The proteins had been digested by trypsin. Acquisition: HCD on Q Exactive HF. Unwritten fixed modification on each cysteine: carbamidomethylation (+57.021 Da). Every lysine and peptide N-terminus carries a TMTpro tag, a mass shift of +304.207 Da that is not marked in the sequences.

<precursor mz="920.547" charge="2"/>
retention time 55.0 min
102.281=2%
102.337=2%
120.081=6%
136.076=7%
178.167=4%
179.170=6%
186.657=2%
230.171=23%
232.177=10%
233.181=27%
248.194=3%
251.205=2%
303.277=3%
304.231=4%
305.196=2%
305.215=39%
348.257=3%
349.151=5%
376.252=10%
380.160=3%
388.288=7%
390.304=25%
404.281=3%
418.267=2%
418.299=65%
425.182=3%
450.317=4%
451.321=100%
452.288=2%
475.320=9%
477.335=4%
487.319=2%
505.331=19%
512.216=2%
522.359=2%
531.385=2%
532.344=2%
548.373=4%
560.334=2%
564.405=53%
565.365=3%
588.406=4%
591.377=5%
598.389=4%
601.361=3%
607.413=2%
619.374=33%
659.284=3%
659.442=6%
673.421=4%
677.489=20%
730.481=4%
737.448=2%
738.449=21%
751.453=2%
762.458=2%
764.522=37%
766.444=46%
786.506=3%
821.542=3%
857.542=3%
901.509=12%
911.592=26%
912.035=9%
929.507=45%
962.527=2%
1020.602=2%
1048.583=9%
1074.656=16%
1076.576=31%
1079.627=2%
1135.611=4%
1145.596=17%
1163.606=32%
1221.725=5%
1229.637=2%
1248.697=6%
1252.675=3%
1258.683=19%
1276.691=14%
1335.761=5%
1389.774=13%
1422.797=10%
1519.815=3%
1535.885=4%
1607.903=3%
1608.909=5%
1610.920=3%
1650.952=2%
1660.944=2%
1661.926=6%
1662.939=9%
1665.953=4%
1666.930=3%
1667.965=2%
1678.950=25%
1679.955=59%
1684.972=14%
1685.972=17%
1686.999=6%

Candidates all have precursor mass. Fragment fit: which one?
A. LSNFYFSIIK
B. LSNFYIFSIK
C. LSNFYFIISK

LSNFYFSIIK, candidate A. The b and y ion matches total 18 for A, 14 for B and 14 for C.

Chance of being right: 0.99
Peak annotations: y1 (451.321), y2 (564.405), y3 (677.489), y4 (764.522), y5 (911.592), y6 (1074.656), y7 (1221.725), y8 (1335.761), y9 (1422.797), b1 (418.299), b2 (505.331), b3 (619.374), b4 (766.444), b5 (929.507), b6 (1076.576), b7 (1163.606), b8 (1276.691), b9 (1389.774), b2-H2O (487.319), b3-H2O (601.361), b7-H2O (1145.596), b8-H2O (1258.683), a1 (390.304), a2 (477.335), a3 (591.377), a4 (738.449), a5 (901.509), a6 (1048.583), a7 (1135.611), a8 (1248.697), p-NH3^2 (912.035), internal-SNF (349.151), internal-NFY (425.182), internal-SNFY (512.216), imm F (120.081), imm Y (136.076), cleaved tag (305.215)